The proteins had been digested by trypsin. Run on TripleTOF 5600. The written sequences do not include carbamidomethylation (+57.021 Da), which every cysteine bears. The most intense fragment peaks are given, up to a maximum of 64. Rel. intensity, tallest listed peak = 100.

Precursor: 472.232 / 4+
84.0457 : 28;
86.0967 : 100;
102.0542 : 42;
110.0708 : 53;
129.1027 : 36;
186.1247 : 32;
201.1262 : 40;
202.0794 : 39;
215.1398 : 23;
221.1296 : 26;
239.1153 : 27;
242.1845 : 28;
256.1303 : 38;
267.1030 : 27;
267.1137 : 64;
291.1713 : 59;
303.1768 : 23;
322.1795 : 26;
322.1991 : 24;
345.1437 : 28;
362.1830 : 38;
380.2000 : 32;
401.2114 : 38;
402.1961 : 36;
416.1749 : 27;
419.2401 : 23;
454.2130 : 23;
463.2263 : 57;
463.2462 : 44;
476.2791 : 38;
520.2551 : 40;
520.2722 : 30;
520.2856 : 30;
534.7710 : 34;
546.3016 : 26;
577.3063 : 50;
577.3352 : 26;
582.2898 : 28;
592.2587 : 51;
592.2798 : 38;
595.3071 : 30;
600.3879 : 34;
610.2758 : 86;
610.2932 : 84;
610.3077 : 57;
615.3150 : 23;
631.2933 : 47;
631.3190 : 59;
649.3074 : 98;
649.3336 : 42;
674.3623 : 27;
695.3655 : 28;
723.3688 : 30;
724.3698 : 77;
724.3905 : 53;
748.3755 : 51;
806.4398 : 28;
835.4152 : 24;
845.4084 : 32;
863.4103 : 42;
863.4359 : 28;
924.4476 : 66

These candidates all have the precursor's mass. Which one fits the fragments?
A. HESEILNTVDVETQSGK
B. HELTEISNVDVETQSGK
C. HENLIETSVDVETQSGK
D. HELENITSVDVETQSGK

The answer is B.

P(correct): 99%
Annotated peaks: 86.10 -> imm(L/I) | 649.31 -> y6 | 610.28 -> b5 | 924.45 -> b8 | 267.11 -> b2 | 291.17 -> y3 | 610.31 -> b11-H2O 2+ | 463.23 -> b4-H2O | 110.07 -> imm(H) | 748.38 -> y7 | 631.29 -> y6-H2O | 102.05 -> imm(E) | 863.41 -> y8 | 362.18 -> b6 2+ | 401.21 -> y4-H2O | 592.28 -> b5-H2O | 129.10 -> y1-H2O | 402.20 -> y4-NH3 | 380.20 -> b3 | 845.41 -> y8-H2O | 186.12 -> y2-H2O | 520.27 -> y5 | 723.37 -> b6 | 582.29 -> y11 2+ | 84.05 -> imm(E-H2O) | 416.17 -> SNVD internal | 239.12 -> a2 | 215.14 -> LT internal | 454.21 -> b8-NH3 2+